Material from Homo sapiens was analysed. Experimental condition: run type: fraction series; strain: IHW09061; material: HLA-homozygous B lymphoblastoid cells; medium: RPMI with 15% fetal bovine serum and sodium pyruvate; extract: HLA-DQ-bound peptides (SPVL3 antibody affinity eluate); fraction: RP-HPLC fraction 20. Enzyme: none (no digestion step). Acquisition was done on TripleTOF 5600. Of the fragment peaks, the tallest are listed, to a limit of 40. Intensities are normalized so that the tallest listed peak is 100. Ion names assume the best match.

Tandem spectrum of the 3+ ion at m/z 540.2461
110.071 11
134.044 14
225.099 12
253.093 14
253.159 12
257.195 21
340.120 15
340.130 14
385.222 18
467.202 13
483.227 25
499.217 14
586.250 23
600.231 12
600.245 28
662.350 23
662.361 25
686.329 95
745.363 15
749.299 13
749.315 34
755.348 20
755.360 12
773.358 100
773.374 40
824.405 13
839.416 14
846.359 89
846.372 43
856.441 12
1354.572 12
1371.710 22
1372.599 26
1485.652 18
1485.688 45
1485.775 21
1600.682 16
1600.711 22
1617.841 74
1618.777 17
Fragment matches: 134.044: y1 | 499.217: y4 | 586.250: y5 | 749.315: y6 | 846.359: y7 | 467.202: y8++ | 385.222: b3 | 686.329: b5 | 773.358: b6 | 1372.599: b11 | 1485.688: b12 | 755.348: b6-H2O | 1354.572: b11-H2O | 745.363: a6 | 225.099: int(SH) | 253.093: int(HD) | 340.130: int(SHD) | 600.245: int(PYSHD) | 110.071: immonium H
First choice: LRDWDSPYSHDLD - firm, 99%
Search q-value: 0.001
Precursor neutral mass: 1617.716 Da